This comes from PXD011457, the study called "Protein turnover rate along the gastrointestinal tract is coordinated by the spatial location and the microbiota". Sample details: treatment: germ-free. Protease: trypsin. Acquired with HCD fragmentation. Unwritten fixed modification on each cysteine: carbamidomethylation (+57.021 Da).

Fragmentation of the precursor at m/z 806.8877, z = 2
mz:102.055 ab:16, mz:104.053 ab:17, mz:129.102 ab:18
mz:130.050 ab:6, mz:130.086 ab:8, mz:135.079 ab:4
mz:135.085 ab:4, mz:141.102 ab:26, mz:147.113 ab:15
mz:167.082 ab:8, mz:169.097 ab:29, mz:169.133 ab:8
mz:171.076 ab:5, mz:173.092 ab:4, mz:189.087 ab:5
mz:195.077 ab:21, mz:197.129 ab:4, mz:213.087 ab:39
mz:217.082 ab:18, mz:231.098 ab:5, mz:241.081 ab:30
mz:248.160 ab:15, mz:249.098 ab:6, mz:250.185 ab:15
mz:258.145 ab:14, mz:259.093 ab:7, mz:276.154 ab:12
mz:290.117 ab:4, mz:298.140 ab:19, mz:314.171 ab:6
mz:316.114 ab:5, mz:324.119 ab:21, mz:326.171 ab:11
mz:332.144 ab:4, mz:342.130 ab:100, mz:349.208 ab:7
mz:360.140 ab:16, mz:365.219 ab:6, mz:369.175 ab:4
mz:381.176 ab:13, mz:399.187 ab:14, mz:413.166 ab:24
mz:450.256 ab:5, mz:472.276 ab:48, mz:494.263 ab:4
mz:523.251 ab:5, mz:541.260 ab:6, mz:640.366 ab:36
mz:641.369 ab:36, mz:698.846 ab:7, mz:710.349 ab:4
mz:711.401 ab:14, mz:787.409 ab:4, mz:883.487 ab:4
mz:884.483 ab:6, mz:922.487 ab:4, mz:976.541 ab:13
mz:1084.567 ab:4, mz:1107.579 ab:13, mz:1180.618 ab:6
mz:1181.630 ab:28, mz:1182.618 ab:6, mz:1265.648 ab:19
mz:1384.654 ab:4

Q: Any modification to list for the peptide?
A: No, there is none to report.

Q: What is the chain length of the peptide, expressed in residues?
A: It has 14 residues.

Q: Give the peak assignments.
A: Imm-E 102.055 | Imm-M 104.053 | y1-H2O 129.102 | y1-NH3 130.086 | y1 147.113 | a2 189.087 | b2 217.082 | y2 248.160 | y3 349.208 | y4 450.256 | y12(2+) 698.846 | y8 976.541 | y9 1107.579 | y11 1265.648

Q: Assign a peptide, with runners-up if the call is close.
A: TDMGTMQERITTTK (0.99)

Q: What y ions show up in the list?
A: y1, y2, y3, y4, y8, y9, y11 and y12.

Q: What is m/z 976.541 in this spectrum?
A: The identity of the m/z 976.541 peak is y8: the last 8 residues (QERITTTK), charge 1+.